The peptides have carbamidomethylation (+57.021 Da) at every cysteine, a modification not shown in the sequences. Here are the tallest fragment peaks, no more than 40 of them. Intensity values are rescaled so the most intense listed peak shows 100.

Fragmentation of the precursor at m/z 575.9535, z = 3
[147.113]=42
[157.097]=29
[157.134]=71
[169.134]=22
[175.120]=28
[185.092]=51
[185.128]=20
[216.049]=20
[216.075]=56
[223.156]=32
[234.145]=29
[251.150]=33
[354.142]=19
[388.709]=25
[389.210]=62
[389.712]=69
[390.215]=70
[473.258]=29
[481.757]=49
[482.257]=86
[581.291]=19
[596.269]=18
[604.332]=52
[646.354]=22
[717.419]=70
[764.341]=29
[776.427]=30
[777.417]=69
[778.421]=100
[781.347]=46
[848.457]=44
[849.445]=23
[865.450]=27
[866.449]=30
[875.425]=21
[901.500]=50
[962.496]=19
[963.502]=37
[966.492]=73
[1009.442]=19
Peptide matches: {"SEHLEQGPMIEQLSK": "99%"}
Mods: none
Elemental formula: C73H120N20O26S
Precursor error: -1.0 ppm
Bond coverage: 8 of 14
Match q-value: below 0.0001
Protein match: Large ribosomal subunit protein mL42 (MRPL42, P82927)
Organism: Bos taurus
Precursor neutral mass: 1724.839 Da
Stretches of unproven order: S1-H3, L4-E5, Q6-G7, E11-L13
Assignments:
[147.113]=42 y1
[157.097]=29 ?
[157.134]=71 ?
[169.134]=22 ?
[175.120]=28 ?
[185.092]=51 ?
[185.128]=20 ?
[216.049]=20 ?
[216.075]=56 ?
[223.156]=32 ?
[234.145]=29 y2
[251.150]=33 ?
[354.142]=19 b3
[388.709]=25 ?
[389.210]=62 ?
[389.712]=69 ?
[390.215]=70 ?
[473.258]=29 y8^2
[481.757]=49 ?
[482.257]=86 ?
[581.291]=19 ?
[596.269]=18 b5
[604.332]=52 y5
[646.354]=22 ?
[717.419]=70 y6
[764.341]=29 ?
[776.427]=30 ?
[777.417]=69 ?
[778.421]=100 ?
[781.347]=46 b7
[848.457]=44 y7
[849.445]=23 ?
[865.450]=27 ?
[866.449]=30 ?
[875.425]=21 ?
[901.500]=50 ?
[962.496]=19 ?
[963.502]=37 ?
[966.492]=73 ?
[1009.442]=19 b9

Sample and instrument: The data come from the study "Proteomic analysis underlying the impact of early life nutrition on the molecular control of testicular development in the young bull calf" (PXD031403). Derived from Bos taurus. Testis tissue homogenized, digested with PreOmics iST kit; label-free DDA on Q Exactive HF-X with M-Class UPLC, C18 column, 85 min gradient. Conditions of this sample: material: testes parenchyma. Cleaved with trypsin. Fragmentation: HCD.